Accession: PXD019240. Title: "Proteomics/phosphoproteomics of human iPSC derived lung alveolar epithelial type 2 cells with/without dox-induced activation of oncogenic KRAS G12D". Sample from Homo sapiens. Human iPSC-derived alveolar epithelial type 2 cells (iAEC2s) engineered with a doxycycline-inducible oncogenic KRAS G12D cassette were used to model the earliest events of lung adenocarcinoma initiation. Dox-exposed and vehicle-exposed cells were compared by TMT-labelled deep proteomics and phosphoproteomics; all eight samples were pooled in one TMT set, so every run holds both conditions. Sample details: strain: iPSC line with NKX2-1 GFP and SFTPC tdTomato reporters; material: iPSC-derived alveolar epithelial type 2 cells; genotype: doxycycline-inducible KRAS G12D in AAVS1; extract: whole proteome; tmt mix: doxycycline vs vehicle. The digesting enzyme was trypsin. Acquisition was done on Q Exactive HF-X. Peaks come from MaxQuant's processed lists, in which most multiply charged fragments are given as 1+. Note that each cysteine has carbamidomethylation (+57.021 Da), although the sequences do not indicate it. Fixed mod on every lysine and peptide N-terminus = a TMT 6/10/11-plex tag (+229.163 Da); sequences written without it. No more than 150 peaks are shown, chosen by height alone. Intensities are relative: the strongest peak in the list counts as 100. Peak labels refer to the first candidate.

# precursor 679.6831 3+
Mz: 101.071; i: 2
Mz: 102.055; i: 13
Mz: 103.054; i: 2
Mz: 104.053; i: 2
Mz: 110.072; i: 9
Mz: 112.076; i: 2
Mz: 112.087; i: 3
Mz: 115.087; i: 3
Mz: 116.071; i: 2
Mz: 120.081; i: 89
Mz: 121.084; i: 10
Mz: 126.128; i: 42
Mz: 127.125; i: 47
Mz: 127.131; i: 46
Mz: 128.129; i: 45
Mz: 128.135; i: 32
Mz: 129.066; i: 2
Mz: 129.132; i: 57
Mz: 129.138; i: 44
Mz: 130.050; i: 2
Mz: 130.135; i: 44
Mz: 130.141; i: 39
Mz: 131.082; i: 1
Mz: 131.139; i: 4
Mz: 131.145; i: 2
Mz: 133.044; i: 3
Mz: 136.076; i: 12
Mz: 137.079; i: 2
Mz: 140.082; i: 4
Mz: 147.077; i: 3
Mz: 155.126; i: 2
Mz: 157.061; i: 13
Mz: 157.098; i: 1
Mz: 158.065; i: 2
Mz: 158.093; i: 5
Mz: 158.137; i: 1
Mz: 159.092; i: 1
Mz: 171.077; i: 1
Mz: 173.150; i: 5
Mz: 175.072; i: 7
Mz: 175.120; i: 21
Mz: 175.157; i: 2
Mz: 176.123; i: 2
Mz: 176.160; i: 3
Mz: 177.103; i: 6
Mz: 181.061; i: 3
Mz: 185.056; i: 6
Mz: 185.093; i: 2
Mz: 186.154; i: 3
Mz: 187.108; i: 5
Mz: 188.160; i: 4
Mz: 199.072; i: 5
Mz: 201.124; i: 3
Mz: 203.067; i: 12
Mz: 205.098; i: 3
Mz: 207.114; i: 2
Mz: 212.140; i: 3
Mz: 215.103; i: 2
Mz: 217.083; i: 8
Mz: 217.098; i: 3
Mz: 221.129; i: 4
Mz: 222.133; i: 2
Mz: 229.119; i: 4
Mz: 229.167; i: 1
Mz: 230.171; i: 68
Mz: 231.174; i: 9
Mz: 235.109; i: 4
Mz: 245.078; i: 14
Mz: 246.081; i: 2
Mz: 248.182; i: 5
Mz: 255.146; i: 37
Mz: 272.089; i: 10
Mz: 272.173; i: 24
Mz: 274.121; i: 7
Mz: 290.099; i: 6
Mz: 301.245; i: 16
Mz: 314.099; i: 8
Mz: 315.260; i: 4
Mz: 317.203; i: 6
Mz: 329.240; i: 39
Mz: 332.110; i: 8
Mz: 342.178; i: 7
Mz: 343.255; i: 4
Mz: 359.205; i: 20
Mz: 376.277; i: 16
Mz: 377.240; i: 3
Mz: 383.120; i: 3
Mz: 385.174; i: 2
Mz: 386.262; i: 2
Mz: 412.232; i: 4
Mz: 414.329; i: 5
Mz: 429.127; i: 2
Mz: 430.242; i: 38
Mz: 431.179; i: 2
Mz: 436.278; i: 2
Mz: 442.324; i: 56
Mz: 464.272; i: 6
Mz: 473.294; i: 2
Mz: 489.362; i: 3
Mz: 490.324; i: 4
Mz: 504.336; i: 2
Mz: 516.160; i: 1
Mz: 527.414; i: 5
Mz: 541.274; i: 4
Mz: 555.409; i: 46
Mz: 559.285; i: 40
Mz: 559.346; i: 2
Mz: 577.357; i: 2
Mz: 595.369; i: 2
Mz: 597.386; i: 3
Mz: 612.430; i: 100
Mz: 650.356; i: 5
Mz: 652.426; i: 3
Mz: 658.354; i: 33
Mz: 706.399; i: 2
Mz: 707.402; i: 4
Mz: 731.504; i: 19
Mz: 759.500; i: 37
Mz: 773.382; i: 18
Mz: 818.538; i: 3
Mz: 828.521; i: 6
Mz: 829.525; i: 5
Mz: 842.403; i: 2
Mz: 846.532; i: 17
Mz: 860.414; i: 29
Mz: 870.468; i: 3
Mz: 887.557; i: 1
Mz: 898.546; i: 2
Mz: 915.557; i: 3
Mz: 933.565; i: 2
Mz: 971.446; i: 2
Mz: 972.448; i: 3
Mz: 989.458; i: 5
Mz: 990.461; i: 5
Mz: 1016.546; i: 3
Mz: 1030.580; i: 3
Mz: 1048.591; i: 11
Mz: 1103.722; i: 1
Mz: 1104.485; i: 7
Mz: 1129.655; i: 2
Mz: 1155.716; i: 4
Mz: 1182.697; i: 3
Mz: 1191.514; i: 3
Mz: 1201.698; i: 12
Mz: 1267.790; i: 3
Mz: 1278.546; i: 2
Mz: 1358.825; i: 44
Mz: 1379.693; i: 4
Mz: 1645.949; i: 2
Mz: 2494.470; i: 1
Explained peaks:
m/z 612.430: b4
m/z 120.081: immonium F
m/z 230.171: cleaved tag
m/z 129.132: reporter
m/z 442.324: b2
m/z 127.125: reporter
m/z 555.409: b3
m/z 127.131: reporter
m/z 128.129: reporter
m/z 130.135: reporter
m/z 129.138: reporter
m/z 126.128: reporter
m/z 559.285: y5
m/z 130.141: reporter
m/z 329.240: b1
m/z 430.242: y4
m/z 759.500: b5
m/z 255.146: y2-NH3
m/z 658.354: y6
m/z 128.135: reporter
m/z 860.414: y8
m/z 272.173: y2
m/z 175.120: y1
m/z 359.205: y3
m/z 731.504: a5
m/z 773.382: y7
m/z 846.532: b6
m/z 301.245: a1
m/z 245.078: int. DE
m/z 102.055: immonium E
m/z 157.061: int. SS-H2O
m/z 203.067: int. SD
m/z 1048.591: b8
m/z 121.084: immonium F isotope
m/z 272.089: int. SSD-H2O
m/z 231.174: cleaved tag isotope
m/z 314.099: int. SDE-H2O
m/z 332.110: int. SDE
m/z 217.083: int. ES
m/z 342.178: y3-NH3
m/z 175.072: int. SS
m/z 1104.485: y10
m/z 828.521: b6-H2O
m/z 185.056: int. SD-H2O
m/z 290.099: int. SSD
m/z 177.103: int. GF-CO
m/z 990.461: y9 isotope
m/z 187.108: int. DV-CO
m/z 158.093: y1-NH3
m/z 414.329: a2
m/z 829.525: b6-H2O isotope
m/z 527.414: a3
m/z 199.072: int. ES-H2O
m/z 989.458: y9
m/z 541.274: y5-H2O
m/z 229.119: int. VE
m/z 1379.693: b11
m/z 235.109: int. FS
m/z 412.232: y4-H2O
m/z 131.139: reporter
m/z 1191.514: y11
m/z 112.087: immonium R-NH3
m/z 201.124: int. VE-CO
m/z 818.538: a6
m/z 1030.580: b8-H2O
m/z 217.098: int. FS-H2O
m/z 205.098: int. GF
m/z 147.077: int. SS-CO
m/z 972.448: y9-H2O isotope
m/z 915.557: b7-H2O
m/z 385.174: int. EASP
m/z 933.565: b7
m/z 207.114: y4-NH3++
m/z 971.446: y9-H2O
m/z 215.103: int. DV
m/z 842.403: y8-H2O
m/z 431.179: int. ESDV
m/z 185.093: int. SP
m/z 131.145: reporter
m/z 246.081: int. DE isotope
m/z 1278.546: y12
m/z 176.123: y1 isotope
m/z 158.065: int. SS-H2O isotope
m/z 157.098: int. SP-CO
What it could be:
* VLLGFSSDESDVEASPR (99%)
Precursor error: +0.5 ppm | Matched intensity: 85% | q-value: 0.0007 | Protein match: Inner nuclear membrane protein Man1 (LEMD3, Q9Y2U8)